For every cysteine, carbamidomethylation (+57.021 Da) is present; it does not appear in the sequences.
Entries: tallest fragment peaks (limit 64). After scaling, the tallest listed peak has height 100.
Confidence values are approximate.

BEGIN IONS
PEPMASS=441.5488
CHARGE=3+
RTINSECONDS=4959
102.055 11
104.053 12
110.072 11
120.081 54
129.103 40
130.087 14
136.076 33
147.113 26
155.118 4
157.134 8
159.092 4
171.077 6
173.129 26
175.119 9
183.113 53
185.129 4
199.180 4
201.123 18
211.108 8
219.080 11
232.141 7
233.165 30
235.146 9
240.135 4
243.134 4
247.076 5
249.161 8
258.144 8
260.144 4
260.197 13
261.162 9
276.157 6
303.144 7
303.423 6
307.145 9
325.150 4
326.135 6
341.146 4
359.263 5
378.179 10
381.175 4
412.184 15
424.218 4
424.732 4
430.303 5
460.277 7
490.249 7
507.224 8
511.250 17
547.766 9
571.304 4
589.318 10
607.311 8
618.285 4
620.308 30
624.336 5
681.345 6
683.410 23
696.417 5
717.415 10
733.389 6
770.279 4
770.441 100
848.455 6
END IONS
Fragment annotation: 147.11 (y1 +K) | 276.16 (y2 +E) | 460.28 (y4 +AL) | 589.32 (y5 +E) | 717.42 (y6 +K) | 848.46 (y7 +M) | 424.73 (y7^2) | 490.25 (y8^2 +M) | 547.77 (y9^2 +D) | 129.10 (y1-18) | 130.09 (y1-17) | 258.14 (y2-18) | 571.30 (y5-18) | 211.11 (b2-18) | 326.14 (b3-18) | 102.06 (a1) | 201.12 (a2) | 104.05 (M immonium)
Rank 1: EVDMMKEALEK
Probability: 0.99
Other contenders: -
Formula: C55H95N13O20S2 | Matched intensity: 25% | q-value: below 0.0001 | Protein: N(G),N(G)-dimethylarginine dimethylaminohydrolase 1 (DDAH1, O94760) | Position in protein: 101-111 | Precursor neutral mass: 1321.625 Da | Order taken from the database: E1-V2, A8-L9
Apparently also in the isolation window: FLLEACK [z=2] - 261.16 (b2) | 307.15 (y2) | 378.18 (y3) | 507.22 (y4) | 620.31 (y5) | 733.39 (y6)

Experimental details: Sampled organism(s): Homo sapiens. Sample details: material: brain tissue; clinical group: idiopathic Parkinson's disease. Enzyme: trypsin. Instrument and fragmentation method: Q Exactive HF, HCD.